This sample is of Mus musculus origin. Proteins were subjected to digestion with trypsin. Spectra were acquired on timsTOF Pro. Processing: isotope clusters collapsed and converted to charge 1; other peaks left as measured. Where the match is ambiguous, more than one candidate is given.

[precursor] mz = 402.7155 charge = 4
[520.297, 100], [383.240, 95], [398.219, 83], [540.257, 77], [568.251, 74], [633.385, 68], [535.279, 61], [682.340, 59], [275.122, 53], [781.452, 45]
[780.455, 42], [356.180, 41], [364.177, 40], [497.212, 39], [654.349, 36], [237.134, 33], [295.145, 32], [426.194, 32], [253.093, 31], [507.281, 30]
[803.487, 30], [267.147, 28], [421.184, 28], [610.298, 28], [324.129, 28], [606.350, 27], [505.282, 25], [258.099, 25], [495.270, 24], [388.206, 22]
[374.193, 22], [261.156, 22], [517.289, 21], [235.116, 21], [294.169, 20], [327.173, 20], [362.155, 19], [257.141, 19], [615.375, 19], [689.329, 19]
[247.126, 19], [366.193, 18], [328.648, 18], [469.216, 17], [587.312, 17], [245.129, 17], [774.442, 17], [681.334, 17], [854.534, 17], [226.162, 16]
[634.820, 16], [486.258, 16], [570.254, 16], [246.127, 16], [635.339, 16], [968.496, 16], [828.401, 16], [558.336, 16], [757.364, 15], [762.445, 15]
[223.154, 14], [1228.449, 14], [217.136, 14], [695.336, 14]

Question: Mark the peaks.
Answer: 324.129 b3, 374.193 internal HHV, 383.240 y3, 388.206 internal IHH, 398.219 prec-H2O^4+, 421.184 b4, 495.270 internal HPFL, 497.212 internal DHPF, 505.282 internal PFLF, 520.297 y4, 535.279 internal FIHH, 540.257 a5, 568.251 b5, 633.385 y5, 681.334 b6, 780.455 y6, 828.401 b7

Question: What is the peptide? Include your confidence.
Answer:
1) ADHPFLFFIHHVK (confidence 99%)

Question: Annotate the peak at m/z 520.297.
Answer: At m/z 520.297 the ion is y4, which denotes the last 4 residues (HHVK), charge 1+.

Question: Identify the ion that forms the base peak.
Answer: It is y4 at m/z 520.297: the last 4 residues (HHVK), charge 1+.

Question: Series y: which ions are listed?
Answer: y3, y4, y5 and y6.

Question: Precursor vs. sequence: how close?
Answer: The m/z should be 402.7175 in theory, so the error is -4.9 ppm.